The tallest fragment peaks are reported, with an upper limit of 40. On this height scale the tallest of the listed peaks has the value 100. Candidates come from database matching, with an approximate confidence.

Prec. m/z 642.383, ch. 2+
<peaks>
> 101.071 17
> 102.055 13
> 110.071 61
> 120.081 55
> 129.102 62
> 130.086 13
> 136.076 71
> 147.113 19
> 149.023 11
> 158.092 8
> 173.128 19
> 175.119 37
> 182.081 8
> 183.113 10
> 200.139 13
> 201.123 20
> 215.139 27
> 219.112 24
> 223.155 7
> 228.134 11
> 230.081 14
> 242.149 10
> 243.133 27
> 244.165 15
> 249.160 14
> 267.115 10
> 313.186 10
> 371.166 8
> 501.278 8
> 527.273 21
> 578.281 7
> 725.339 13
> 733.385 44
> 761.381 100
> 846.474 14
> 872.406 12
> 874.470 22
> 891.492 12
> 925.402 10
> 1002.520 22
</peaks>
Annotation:
ion	m/z
immonium E	102.06
y(1)-H2O	129.10
y(1)-NH3	130.09
y(1)	147.11
a(2)	215.14
b(2)	243.13
y(2)	244.17
First choice: LELENISIKPK
Probability: 90%
Modifications: none
Monoisotopic mass: 1282.7497 Da
Explained intensity: 20%
Bond coverage: 3 of 10
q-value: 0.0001
Neutral mass: 1282.751 Da

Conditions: Sample species: Schistosoma mansoni. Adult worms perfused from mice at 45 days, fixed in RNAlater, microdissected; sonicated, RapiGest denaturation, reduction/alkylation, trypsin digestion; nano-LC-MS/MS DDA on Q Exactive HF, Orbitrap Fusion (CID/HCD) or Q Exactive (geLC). The sample: material: male head; time: adult, 45 days after mouse infection; sex: male. Protease: trypsin.